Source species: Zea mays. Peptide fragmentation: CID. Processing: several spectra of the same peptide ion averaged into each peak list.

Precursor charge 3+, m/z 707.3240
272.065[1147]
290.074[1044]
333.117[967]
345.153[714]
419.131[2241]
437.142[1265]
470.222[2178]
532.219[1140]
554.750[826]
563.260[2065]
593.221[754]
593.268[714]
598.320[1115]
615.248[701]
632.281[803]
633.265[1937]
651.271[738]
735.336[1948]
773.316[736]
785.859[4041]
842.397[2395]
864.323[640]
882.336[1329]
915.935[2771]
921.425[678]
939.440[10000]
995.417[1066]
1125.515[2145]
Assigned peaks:
272.065  b2-H2O
290.074  b2
333.117  internal-TC(+57.02)A
345.153  internal-C(+57.02)AL
419.131  b3-H2O
437.142  b3
470.222  y8²⁺
532.219  b4-H2O
554.750  y9-NH3²⁺
563.260  y9²⁺
593.221  internal-PEDHN
598.320  y5
633.265  b5-H2O
651.271  b5
735.336  y12²⁺
785.859  y13²⁺
842.397  y7
864.323  b7-H2O
882.336  b7
915.935  y15²⁺
921.425  y8-H2O
939.440  y8
995.417  b8
1125.515  y9
Assignment: EC(+57.02)FLTC(+57.02)ALWPEDHNISK
Match confidence: very high, 99%
Not ruled out: n/a
Elemental formula: C93H138N24O29S2; Theoretical neutral mass: 2118.9503 Da; Share of listed intensity explained: 94%; Cleavages seen: 9 of 16